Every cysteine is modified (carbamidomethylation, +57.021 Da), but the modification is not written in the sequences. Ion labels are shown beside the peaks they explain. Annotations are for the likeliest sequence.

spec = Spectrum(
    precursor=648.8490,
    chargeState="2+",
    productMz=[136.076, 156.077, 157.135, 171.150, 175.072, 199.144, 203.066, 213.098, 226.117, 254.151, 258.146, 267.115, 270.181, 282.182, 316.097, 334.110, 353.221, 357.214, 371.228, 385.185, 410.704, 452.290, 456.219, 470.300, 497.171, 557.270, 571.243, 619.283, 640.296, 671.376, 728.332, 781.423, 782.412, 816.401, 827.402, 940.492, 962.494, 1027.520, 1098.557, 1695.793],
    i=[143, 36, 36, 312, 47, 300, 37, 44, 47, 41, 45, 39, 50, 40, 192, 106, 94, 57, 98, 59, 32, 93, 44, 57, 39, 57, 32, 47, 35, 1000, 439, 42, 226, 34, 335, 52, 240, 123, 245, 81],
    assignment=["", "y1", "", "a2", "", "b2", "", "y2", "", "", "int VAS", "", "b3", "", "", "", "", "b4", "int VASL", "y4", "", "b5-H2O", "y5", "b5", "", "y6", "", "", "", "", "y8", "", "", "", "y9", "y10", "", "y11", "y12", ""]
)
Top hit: VVASLVGNTATAGH
Match confidence: 99%
Mods: none
Chemical formula: C55H93N17O19
Share of listed intensity explained: 48%
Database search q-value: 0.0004
Taxon: Trichoplusia ni
Specificity: one end was not made by the enzyme
Order not shown by the fragments: G7-N8, T11-A12

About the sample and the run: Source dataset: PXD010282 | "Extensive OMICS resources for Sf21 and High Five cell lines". Organisms in this study: Spodoptera frugiperda and Trichoplusia ni. Digestion of the proteins employed trypsin. These are deconvoluted peaks, so an ion of higher charge, the precursor included, can appear at its 1+ m/z.